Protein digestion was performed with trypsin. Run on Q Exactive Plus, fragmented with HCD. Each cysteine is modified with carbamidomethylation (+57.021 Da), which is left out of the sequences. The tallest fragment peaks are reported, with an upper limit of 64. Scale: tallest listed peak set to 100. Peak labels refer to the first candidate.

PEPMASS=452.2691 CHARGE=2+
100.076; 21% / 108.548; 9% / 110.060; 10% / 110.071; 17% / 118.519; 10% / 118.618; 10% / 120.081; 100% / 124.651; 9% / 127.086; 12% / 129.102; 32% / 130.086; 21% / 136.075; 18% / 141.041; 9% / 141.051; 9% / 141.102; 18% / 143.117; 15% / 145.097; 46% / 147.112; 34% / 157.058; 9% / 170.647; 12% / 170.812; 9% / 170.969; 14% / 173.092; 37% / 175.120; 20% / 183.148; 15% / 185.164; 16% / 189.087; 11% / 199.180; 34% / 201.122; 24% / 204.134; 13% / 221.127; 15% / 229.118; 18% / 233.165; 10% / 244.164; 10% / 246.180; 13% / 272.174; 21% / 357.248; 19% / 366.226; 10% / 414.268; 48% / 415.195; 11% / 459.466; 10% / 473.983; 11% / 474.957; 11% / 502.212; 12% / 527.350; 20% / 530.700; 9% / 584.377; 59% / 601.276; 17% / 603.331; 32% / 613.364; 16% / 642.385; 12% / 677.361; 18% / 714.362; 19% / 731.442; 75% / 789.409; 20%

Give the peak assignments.
120.081  immonium F
129.102  y1-H2O
130.086  y1-NH3
145.097  a2
147.112  y1
173.092  b2
357.248  y3
366.226  y7(2+)
414.268  y4
527.350  y5
584.377  y6
731.442  y7

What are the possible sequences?
ATFGLGPLK (99%)